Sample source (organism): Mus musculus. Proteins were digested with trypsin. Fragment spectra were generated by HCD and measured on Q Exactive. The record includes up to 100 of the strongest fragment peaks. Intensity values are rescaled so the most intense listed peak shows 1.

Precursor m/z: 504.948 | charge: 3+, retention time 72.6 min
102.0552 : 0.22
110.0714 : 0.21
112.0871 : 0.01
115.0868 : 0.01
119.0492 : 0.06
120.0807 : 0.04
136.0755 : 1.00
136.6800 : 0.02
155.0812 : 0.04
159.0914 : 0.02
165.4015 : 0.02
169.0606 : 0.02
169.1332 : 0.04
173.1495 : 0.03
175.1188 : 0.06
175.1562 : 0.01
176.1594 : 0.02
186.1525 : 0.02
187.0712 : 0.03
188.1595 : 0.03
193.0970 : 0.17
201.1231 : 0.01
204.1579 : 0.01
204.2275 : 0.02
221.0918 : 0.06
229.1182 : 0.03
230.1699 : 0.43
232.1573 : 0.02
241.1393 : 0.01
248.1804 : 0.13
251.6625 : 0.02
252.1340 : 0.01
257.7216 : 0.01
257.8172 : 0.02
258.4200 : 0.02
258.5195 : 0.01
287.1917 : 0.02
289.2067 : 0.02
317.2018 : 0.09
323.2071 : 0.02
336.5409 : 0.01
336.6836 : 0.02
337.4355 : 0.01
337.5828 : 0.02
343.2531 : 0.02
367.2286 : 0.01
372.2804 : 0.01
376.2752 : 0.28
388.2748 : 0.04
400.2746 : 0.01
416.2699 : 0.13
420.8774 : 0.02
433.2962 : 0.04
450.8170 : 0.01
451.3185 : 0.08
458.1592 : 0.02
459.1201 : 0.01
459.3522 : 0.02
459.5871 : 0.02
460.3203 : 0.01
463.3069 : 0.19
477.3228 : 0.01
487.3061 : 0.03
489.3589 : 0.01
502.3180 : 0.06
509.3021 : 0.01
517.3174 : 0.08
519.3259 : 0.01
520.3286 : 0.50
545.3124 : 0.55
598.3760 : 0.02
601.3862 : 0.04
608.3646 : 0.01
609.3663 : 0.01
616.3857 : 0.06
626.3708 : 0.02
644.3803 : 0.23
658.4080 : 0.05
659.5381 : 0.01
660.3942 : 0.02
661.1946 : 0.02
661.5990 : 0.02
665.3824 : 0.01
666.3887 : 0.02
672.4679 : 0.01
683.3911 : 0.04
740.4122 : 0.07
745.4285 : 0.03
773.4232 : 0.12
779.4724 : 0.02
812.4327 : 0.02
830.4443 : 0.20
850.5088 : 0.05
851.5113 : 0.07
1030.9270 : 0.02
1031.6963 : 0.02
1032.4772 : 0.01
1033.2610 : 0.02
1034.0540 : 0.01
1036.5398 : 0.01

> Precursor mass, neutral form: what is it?
The m/z less the proton mass (1.00728), all multiplied by 3, is 1511.822 Da.

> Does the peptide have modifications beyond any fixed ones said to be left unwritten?
Yes, the peptide has a TMT 6/10/11-plex tag on the N-terminus and a TMT 6/10/11-plex tag on K10.

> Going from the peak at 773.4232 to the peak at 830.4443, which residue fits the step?
Between the peaks lies a gap of 57.0211, matching glycine (G), for which the residue mass is 57.0215.

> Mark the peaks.
y1 376.28
y2 463.31
y2 2+ 232.16
y3 520.33
y4 683.39
y5 740.41
b1 317.20
b2 416.27
b3 545.31
b4 644.38
b5 773.42
b6 830.44
y3-H2O 502.32
y3-H2O 2+ 251.66
y4-H2O 665.38
b4-H2O 626.37
b6-H2O 812.43
a1 289.21
a2 388.27
a3 517.32
a4 616.39
a5 745.43
internal EG-H2O 169.06
internal EG 187.07
internal GY-CO 193.10
internal VE-CO 201.12
internal GY 221.09
internal VE 229.12
E immonium 102.06
Y immonium 136.08
intact tag 230.17

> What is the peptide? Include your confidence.
[+229.1629]-SVEVEGYGSK[+229.1629]
Certainty: 99%

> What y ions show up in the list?
y1, y2, y3, y4 and y5.

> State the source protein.
ATP-dependent RNA helicase DHX30 (Dhx30, Q99PU8), residues 119 to 128 (shared; other genes: 1).

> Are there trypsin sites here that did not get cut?
Missed cleavages: none.